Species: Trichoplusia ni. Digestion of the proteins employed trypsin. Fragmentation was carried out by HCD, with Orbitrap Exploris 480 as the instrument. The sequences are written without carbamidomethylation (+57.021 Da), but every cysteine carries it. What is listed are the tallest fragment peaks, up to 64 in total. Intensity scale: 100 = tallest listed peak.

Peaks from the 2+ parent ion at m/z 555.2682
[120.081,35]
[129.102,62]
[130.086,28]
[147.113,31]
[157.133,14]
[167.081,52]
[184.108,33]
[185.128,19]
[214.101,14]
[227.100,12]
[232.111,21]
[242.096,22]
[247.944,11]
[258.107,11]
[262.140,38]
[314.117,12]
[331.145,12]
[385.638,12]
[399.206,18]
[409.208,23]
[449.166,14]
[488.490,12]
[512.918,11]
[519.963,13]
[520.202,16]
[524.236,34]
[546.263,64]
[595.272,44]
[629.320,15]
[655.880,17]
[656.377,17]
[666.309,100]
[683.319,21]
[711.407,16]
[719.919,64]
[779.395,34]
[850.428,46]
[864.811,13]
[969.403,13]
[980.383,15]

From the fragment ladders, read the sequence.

Neutral precursor mass: 1108.522 Da, from m/z 555.2682 at charge 2+.

y series | from C-terminus | start H2O + H+ (19.018):
y1 147.113: +128.095 = K
y2 262.140: +115.027 = D
y3 409.208: +147.068 = F
y4 524.236: +115.028 = D
y5 595.272: +71.036 = A
y6 666.309: +71.037 = A
y7 779.395: +113.086 = L/I
y8 850.428: +71.033 = A
Step from the final y ion to the whole peptide (MH+): 259.10 = possibly C(+57.02) + V, or M + Q (order not shown)

What the steps support is {259.10}ALAADFDK; they leave the rest open. L stands for leucine or isoleucine, which have the same mass.

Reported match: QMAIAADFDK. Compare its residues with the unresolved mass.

The gap of 259.10 is QM, calculated 259.099.
The whole peptide comes to 1108.522 Da, against 1108.522 measured.

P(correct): 99%
Fragment matches:
y1	147.113
y2	262.140
y3	409.208
y4	524.236
y5	595.272
y6	666.309
y7	779.395
y8	850.428
b3	331.145
y1-H2O	129.102
y1-NH3	130.086
b2-H2O	242.096
b3-NH3	314.117
b7-H2O	683.319
a2	232.111
p-H2O 2+	546.263
internal AI-CO	157.133
internal AI	185.128
internal AAD	258.107
internal ADFD	449.166
imm F	120.081